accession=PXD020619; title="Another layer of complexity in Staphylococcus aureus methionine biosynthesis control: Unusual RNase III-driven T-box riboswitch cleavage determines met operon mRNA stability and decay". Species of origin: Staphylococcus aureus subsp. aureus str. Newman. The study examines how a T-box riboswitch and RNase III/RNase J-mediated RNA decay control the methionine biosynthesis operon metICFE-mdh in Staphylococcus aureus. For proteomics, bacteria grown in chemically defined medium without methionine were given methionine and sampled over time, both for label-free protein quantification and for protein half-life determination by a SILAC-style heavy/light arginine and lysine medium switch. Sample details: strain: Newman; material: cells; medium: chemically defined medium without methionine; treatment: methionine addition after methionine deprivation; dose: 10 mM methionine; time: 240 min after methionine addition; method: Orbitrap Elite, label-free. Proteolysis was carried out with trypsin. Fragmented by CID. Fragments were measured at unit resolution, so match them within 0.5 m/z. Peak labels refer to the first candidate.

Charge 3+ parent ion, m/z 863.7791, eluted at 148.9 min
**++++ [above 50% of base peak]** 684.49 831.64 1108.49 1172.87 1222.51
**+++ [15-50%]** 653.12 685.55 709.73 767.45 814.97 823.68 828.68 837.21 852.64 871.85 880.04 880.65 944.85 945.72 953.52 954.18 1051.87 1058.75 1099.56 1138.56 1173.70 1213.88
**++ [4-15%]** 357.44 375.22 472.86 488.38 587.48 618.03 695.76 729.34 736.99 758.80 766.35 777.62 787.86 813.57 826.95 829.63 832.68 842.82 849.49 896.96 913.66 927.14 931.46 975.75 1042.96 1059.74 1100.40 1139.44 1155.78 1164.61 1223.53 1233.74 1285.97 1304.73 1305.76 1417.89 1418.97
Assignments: 375.22 y(3) +EVK | 488.38 y(4) +L | 587.48 y(5) +V | 684.49 y(6) +P | 831.64 y(7) +M(+15.99) | 944.85 y(8) +I | 472.86 y(8)(2+) | 1058.75 y(9) +N | 1285.97 y(11) +IN | 931.46 y(16)(2+) | 729.34 b(7) | 828.68 b(8) +V | 975.75 b(9) +F | 1233.74 b(11) +EE | 1304.73 b(12) +A | 653.12 b(12)(2+) | 1417.89 b(13) +I | 709.73 b(13)(2+) | 766.35 b(14)(2+) +N | 823.68 b(15)(2+) +N | 880.04 b(16)(2+) +I | 953.52 b(17)(2+) +M(+15.99) | 1051.87 b(19)(2+) +PV | 1108.49 b(20)(2+) +L | 1222.51 b(22)(2+) +EV | 357.44 y(3)-H2O | 813.57 y(7)-H2O | 1155.78 y(10)-NH3 | 1172.87 y(10) or b(21)(2+) | 685.55 y(6) isotope | 829.63 b(8) isotope | 832.68 y(7) isotope | 945.72 y(8) isotope | 1059.74 y(9) isotope | 1305.76 b(12) isotope | 1418.97 b(13) isotope
First choice: SGRDALEVFEEAINNIM(+15.99)PVLEVK 0.99
Modifications: oxidation on M17
Chemical formula: C113H185N29O38S
Bond coverage: 14 of 22
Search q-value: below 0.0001
Protein: Small ribosomal subunit protein uS7 (rpsG, A6QEJ8)
Residues: 54-76
Species: Staphylococcus aureus
Measured neutral mass: 2588.315 Da
Order not shown by the fragments: S1-E7, E21-V22